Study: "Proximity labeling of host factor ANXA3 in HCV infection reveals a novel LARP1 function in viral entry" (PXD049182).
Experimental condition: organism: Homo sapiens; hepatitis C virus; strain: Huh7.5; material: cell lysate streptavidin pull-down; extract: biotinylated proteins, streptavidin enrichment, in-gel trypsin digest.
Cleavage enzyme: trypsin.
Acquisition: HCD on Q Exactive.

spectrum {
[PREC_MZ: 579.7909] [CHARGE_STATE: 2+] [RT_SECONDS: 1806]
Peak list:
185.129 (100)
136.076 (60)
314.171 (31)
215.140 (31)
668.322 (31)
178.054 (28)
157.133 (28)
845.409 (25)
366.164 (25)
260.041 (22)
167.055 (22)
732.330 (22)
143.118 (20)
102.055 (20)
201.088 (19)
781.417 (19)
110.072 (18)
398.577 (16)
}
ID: IAEIEAEM(ox)AR(+10) (prob. 40%)
Fragment assignments:
y6: 732.33
y7 +I: 845.41
b2 +IA: 185.13
b3 +E: 314.17
y6-64: 668.32
a2: 157.13
imm. E: 102.06